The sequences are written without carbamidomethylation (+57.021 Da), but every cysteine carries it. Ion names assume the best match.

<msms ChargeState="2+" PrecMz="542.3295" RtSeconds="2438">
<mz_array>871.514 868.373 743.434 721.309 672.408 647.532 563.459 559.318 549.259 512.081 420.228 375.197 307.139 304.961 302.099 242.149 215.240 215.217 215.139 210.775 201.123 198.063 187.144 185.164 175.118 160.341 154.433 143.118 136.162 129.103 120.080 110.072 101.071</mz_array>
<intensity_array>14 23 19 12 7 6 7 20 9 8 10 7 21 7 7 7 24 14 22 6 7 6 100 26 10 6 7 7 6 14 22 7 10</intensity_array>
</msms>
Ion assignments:
101.071 → imm. Q
175.118 → y(1)+
185.164 → a(2)+
375.197 → y(3)+
559.318 → y(5)+
672.408 → y(6)+
743.434 → y(7)+
Candidates, best first:
1. VLQAIALAER: 99%
Modifications: none; Molecular formula: C48H86N14O14; Theoretical neutral mass: 1082.6448 Da; Error: -0.3 ppm; Explained intensity: 21%; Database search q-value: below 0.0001; Species: Mycobacterium tuberculosis; Measured neutral mass: 1082.644 Da; Order not shown by the fragments: V1-Q3, A6-L7, A8-E9

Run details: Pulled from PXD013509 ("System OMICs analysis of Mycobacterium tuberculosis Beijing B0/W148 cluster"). Material from Mycobacterium tuberculosis was analysed. Experimental condition: material: cells; medium: Middlebrook 7H9 with OADC; extract: whole-cell lysate, in-gel trypsin digest. Proteolysis was carried out with trypsin. Data were collected on Q Exactive.